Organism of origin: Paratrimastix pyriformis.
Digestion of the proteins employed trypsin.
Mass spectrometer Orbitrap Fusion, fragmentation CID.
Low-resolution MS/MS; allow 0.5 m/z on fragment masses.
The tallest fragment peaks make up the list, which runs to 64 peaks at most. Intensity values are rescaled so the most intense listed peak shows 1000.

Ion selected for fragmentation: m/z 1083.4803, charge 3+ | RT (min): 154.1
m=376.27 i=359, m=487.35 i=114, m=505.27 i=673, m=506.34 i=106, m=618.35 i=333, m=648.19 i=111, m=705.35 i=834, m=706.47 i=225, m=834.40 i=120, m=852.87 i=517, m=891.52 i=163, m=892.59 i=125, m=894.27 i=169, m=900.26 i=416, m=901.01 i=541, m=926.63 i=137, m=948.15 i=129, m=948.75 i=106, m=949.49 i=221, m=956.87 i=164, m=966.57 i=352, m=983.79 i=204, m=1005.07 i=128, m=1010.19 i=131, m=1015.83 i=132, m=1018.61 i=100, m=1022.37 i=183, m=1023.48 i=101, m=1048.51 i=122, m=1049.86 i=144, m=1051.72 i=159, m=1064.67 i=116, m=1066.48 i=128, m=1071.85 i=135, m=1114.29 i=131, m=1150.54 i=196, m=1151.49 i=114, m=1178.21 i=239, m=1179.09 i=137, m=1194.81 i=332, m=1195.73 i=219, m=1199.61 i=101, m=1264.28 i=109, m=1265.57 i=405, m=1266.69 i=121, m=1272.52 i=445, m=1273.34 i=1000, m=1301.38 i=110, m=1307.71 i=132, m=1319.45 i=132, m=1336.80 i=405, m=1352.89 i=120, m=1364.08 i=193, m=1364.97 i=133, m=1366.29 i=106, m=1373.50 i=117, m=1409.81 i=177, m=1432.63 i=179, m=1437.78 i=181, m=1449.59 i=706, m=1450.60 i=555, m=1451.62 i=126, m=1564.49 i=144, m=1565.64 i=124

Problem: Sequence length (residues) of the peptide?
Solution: Number of residues: 27.

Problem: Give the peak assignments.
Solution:
376.27  y1 +K[TMT6plex]
505.27  y2 +E
618.35  y3 +I
705.35  y4 +S
852.87  y5 +F
966.57  y6 +N
1194.81  y8 +LD
1352.89  y10 +SA
900.26  y14++
956.87  y15++ +I
1049.86  y17++ +DA
1114.29  y18++ +Q
1178.21  y19++ +Q
1301.38  y21++ +DM
648.19  b6
894.27  b8 +DM
1022.37  b9 +Q
1150.54  b10 +Q
1449.59  b13 +DAI
1564.49  b14 +D
1272.52  b23++
487.35  y2-H2O
1319.45  b12-NH3
1265.57  y9 or b11
506.34  y2 M+1
706.47  y4 M+1
1023.48  b9 M+1
1151.49  b10 M+1
1195.73  y8 M+1
1450.60  b13 M+1
1565.64  b14 M+1

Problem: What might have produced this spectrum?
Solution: NADMSEDMQQDAIDC[Carbamidomethyl]ATSALDNFSIEK[TMT6plex] (99%)

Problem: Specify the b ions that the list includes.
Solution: b6, b8, b9, b10, b13, b14 and b23.

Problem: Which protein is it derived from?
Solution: Dynein light chain LC6 (PAPYR_5706, A0ABQ8UJB2), residues 10 to 36.

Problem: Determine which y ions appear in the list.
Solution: y1, y2, y3, y4, y5, y6, y8, y10, y14, y15, y17, y18, y19 and y21.

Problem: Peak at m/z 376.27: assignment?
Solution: The signal at m/z 376.27 corresponds to y1, namely the last residue (K), charge 1+.